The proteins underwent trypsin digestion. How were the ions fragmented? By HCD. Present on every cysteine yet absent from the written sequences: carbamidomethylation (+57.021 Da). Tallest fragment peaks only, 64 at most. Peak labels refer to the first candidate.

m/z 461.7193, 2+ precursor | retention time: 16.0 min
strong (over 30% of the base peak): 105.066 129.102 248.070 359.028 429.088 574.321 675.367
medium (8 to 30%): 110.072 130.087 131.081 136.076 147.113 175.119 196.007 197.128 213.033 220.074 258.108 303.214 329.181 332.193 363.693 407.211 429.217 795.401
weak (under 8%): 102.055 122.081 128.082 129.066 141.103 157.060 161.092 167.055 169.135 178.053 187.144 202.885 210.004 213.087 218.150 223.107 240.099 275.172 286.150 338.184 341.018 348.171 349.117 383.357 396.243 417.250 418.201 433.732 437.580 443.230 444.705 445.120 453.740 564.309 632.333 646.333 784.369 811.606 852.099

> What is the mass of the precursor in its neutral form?
921.424 Da = 2 × (m/z − 1.00728).

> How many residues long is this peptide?
9 residues in total.

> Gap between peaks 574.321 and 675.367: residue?
That is a gap of 101.046, so it matches threonine (T) (residue mass 101.048).

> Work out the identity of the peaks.
147.113 (y1 +K) | 218.150 (y2 +A) | 275.172 (y3 +G) | 332.193 (y4 +G) | 574.321 (y6 +LE) | 675.367 (y7 +T) | 338.184 (y7²⁺) | 418.201 (y8²⁺ +C) | 248.070 (b2 +SC) | 349.117 (b3 +T) | 129.102 (y1-H2O) | 130.087 (y1-NH3) | 443.230 (y5-H2O) | 329.181 (y7-H2O²⁺) | 220.074 (a2) | 102.055 (imm E)

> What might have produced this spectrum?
{"SCTLEGGAK": "99%"}

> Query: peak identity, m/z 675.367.
m/z 675.367: y7, the last 7 residues (TLEGGAK), charge 1+.